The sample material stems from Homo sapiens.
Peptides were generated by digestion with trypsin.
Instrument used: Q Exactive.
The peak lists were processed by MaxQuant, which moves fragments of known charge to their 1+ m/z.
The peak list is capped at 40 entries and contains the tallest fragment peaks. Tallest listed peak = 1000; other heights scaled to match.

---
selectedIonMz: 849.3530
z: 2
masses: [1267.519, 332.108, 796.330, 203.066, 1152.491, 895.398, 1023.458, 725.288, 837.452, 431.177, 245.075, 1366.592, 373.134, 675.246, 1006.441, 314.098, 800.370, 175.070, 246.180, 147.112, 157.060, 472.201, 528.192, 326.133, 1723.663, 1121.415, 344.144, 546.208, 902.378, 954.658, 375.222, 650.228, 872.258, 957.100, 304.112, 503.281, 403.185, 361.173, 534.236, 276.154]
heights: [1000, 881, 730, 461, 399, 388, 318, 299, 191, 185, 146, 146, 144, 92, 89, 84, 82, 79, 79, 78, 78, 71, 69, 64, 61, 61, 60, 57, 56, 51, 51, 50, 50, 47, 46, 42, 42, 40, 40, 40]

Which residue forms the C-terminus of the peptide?
Lysine, written K.

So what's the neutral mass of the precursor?
Take the m/z, subtract 1.00728, multiply what remains by 2, and you get 1696.691 Da.

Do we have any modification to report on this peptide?
Yes. What should be reported: cysteinylation on C10.

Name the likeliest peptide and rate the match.
SDEVDEQVAC[+119.0041]QEVK 90%

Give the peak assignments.
147.11 [y1] | 175.07 [a2] | 203.07 [b2] | 245.08 [int(DE)] | 246.18 [y2] | 304.11 [a3] | 314.10 [b3-H2O] | 326.13 [int(DEV-H2O)] | 332.11 [b3] | 344.14 [int(DEV)] | 373.13 [int(DEQ)] | 375.22 [y3] | 431.18 [b4] | 472.20 [int(VDEQ)] | 503.28 [y4] | 528.19 [b5-H2O] | 546.21 [b5] | 675.25 [b6] | 725.29 [y5] | 796.33 [y6] | 895.40 [y7] | 902.38 [b8] | 1023.46 [y8] | 1152.49 [y9] | 1267.52 [y10] | 1366.59 [y11]